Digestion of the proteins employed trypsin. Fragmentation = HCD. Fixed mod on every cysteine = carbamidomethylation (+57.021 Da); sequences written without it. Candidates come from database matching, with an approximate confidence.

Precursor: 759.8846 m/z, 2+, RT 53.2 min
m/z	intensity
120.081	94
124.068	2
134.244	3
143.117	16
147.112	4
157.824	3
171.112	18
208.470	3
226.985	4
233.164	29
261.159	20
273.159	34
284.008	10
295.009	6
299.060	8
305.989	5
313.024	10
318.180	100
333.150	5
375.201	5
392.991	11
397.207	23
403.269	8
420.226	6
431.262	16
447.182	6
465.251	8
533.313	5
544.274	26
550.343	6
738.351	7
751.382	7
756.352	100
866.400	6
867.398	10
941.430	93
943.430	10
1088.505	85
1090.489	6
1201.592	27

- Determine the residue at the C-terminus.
  It is lysine (K).

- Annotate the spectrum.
  147.112: y1; 397.207: y3; 544.274: y4; 756.352: y6; 941.430: y8; 1088.505: y9; 1201.592: y10; 171.112: b2; 318.180: b3; 431.262: b4; 738.351: y6-H2O; 866.400: y7-H2O; 143.117: a2; 403.269: a4; 233.164: int(LF-CO); 261.159: int(LF); 447.182: int(PDFS); 465.251: int(FLFG); 120.081: immonium F

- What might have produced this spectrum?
  GLFLFGQPDFSYK
Assignment confidence: 0.99

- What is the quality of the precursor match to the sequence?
  The m/z should be 759.8850 in theory, so the error is -0.5 ppm.